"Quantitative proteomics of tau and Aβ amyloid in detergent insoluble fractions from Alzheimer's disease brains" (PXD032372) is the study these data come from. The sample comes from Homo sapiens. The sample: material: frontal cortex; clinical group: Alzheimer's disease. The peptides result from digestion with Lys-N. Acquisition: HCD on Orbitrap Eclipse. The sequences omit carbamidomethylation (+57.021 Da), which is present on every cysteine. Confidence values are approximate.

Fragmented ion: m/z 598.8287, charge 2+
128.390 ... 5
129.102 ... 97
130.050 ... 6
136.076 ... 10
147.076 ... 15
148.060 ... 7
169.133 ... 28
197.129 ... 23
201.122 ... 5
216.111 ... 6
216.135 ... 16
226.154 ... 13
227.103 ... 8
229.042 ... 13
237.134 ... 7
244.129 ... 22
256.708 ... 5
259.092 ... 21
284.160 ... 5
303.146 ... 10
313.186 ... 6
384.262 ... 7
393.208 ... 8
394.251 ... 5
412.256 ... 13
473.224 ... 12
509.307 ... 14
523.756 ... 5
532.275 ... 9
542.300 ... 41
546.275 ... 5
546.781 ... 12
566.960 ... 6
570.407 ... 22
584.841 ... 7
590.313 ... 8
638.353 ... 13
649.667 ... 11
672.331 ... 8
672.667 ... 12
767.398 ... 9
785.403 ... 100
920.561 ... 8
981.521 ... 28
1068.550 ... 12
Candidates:
#1 KSPVPKSPVEE	very high
Molecular formula: C53H89N13O18
Monoisotopic mass: 1195.6449 Da
Bonds covered: 8 of 10
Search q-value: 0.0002
Neutral mass: 1195.643 Da
Ion assignments:
y1-18: 130.050
y1: 148.060
b2: 216.135
y2-18: 259.092
internal SPV: 284.160
b3: 313.186
a4: 384.262
y7^2+: 393.208
b4-18: 394.251
b4: 412.256
y4: 473.224
b5: 509.307
precursor-17^2+: 590.313
internal PKSPVE: 638.353
y7-18: 767.398
y7: 785.403
b9: 920.561
y9: 981.521
y10: 1068.550